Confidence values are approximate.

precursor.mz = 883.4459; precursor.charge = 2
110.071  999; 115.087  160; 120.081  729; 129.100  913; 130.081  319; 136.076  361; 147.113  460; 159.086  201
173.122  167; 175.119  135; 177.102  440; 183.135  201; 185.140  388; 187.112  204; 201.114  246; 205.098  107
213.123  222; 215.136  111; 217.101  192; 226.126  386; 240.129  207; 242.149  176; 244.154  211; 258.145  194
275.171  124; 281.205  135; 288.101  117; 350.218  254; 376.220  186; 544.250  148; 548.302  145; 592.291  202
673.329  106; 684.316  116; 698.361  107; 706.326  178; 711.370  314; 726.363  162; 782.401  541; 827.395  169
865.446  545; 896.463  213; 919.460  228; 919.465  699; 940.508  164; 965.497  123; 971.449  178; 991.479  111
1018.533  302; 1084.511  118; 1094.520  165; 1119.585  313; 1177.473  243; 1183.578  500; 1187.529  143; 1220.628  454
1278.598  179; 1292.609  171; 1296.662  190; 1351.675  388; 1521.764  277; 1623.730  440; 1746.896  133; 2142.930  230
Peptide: VEGLM[+15.9949]TTVHAYTATQK - secure
Mods: oxidation on M5 | Calculated mass: 1764.8716 Da | Mass error: +3.2 ppm | Matched intensity: 30% | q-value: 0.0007 | Measured neutral mass: 1764.877 Da | Peptide ends: one end was not made by the enzyme | Order taken from the database: V1-M5, T12-A13
Peak identities:
* 110.071 = imm H
* 136.076 = imm Y
* 147.113 = y1
* 258.145 = a3
* 275.171 = y2
* 376.220 = y3
* 548.302 = y5
* 711.370 = y6
* 782.401 = y7
* 919.465 = y8
* 1018.533 = y9
* 1119.585 = y10
* 1220.628 = y11

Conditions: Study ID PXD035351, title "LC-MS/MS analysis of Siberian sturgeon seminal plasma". Sample source (organism): Acipenser baerii. The peptides come from proteins digested with trypsin. Acquisition was done on Orbitrap Exploris 480.